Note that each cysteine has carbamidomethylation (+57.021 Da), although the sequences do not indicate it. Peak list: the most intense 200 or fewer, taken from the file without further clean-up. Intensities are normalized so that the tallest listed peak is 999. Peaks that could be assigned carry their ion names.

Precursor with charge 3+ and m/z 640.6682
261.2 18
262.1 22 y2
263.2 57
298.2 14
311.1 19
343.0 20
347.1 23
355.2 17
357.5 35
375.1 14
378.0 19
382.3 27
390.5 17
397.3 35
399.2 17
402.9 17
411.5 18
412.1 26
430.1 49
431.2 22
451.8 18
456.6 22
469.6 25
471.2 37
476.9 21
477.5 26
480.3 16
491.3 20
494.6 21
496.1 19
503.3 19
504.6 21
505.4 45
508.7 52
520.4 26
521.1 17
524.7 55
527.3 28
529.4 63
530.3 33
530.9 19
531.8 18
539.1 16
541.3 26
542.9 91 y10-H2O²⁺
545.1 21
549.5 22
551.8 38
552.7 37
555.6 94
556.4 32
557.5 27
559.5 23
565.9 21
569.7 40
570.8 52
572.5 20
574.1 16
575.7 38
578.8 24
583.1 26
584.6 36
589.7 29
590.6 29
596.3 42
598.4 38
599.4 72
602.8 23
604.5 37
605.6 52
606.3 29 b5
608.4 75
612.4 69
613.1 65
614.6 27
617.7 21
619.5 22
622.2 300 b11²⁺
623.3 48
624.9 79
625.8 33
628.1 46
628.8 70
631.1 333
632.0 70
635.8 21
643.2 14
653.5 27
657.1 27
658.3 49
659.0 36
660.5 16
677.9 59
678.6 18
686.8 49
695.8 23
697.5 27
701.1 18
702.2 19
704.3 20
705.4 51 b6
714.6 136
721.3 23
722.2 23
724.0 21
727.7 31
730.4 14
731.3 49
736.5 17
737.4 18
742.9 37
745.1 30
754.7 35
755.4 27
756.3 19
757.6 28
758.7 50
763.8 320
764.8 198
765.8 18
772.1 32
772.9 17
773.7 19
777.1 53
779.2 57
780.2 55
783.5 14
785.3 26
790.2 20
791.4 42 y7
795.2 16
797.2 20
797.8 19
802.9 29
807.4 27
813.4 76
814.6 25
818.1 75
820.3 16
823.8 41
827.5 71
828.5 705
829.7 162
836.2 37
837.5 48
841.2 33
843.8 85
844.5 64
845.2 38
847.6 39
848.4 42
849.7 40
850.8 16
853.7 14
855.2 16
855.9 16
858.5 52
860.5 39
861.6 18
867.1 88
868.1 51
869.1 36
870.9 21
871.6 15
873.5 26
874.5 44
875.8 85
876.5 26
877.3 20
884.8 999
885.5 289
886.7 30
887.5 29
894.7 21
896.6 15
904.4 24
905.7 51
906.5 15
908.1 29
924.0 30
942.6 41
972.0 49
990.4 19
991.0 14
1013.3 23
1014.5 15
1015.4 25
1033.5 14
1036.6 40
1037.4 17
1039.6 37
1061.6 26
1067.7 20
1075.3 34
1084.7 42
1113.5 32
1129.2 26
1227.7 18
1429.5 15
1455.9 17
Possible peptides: {"ITDEFVLPTIIDTAEDK": "90%"}
Chemical formula: C86H138N18O31
Share of listed intensity explained: 6%
Species: Acetobacterium wieringae
Residues whose order the peaks leave open: I1-F5, L7-I10, D12-E15, D16-K17

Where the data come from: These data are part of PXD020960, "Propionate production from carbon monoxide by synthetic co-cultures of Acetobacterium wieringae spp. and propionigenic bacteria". Species listed for the study: Acetobacterium wieringae and Anaerotignum neopropionicum DSM 3847. Cell pellets lysed in SDS buffer with sonication; 60 µg protein run shortly on SDS-PAGE, lane cut into four slices, reduced, alkylated, in-gel trypsin digested, C18 cleanup; nanoLC C18 reversed phase, LTQ-Orbitrap XL positive mode, data-dependent CID MS/MS, label-free quantitation. Conditions of this sample: strain: Acetobacterium wieringae strain JM + Anaerotignum neopropionicum DSM 3847; material: cell pellet; treatment: carbon monoxide with 20 mM acetate; medium: basal medium with 1 mM formate, 0.1 g/L yeast extract, 20 mM acetate, CO/N2/CO2 (50:30:20) headspace; time: day 15; extract: SDS lysate, in-gel trypsin digest; fraction: gel slice 2. Digest: trypsin. Note that fragmentation was by CID. Fragment masses are of low resolution, good to about 0.5 m/z.